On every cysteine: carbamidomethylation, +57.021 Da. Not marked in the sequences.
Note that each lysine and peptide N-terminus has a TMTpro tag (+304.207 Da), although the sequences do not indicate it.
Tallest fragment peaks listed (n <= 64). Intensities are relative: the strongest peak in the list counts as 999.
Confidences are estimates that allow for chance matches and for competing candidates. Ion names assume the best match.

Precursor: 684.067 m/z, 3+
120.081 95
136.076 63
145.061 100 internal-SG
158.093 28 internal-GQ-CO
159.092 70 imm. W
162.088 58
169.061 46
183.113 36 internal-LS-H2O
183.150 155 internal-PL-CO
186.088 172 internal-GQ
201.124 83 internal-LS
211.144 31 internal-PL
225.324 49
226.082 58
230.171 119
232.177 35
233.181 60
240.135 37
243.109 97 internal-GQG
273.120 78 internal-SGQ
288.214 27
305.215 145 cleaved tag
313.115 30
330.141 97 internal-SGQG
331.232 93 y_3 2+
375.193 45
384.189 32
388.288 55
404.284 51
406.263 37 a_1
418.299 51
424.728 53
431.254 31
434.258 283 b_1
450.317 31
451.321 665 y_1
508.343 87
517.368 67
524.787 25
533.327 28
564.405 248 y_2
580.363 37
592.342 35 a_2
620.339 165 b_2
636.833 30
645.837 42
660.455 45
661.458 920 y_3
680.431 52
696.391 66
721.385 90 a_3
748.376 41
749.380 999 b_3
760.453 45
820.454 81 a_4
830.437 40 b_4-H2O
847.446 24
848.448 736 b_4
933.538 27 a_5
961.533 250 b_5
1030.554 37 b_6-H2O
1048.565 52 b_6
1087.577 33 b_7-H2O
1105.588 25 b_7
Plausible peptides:
#1 EWEVLSGQGVPLK | high
PTMs: only the fixed ones | Chemical formula: C82[13C]14H154N18[15N]4O26 | Calculated monoisotopic mass: 2049.1756 Da | Share of listed intensity explained: 79% | Bond coverage: 10 of 12 | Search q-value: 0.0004 | Order not fixed by the main ion series: Q8-V10

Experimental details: Sample: Rattus norvegicus. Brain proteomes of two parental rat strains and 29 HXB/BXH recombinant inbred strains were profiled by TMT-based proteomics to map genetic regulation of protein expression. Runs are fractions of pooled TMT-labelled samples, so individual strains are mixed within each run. The proteins underwent trypsin digestion. Run on Orbitrap Fusion, fragmented with HCD.